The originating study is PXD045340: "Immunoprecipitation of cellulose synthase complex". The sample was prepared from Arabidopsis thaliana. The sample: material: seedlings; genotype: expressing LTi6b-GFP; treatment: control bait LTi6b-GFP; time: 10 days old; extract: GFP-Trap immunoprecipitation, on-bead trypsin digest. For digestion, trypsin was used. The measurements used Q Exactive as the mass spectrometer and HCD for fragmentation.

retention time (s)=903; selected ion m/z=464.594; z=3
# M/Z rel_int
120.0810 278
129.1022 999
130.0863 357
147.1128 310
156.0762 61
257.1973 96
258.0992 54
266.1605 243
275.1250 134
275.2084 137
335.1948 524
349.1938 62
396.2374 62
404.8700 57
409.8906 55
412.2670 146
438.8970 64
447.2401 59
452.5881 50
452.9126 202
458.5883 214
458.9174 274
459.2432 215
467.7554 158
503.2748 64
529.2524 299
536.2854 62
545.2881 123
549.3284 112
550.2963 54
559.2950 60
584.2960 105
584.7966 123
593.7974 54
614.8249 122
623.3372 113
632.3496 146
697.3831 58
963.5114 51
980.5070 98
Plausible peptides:
1) EKRPGFQHHKK | 90%
Modified residues: none
Chemical formula: C62H98N22O15
Calculated mass: 1390.7582 Da
Matched intensity: 54%
Bond coverage: 4 of 10
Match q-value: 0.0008
Measured neutral mass: 1390.760 Da
Order not shown by the fragments: E1-Q7
What each peak is: y1-H2O (129.1022), y1-NH3 (130.0863), y1 (147.1128), immonium F (120.0810), parent-NH3 3+ (458.9174), parent-H2O 3+ (458.5883), y3 (412.2670), y2 (275.2084), b10-NH3 2+ (614.8249), b10 2+ (623.3372), y4 (549.3284), b8 (980.5070), y2-H2O (257.1973), b6-H2O 2+ (349.1938), b3-H2O (396.2374), b9 2+ (559.2950), b6-H2O (697.3831)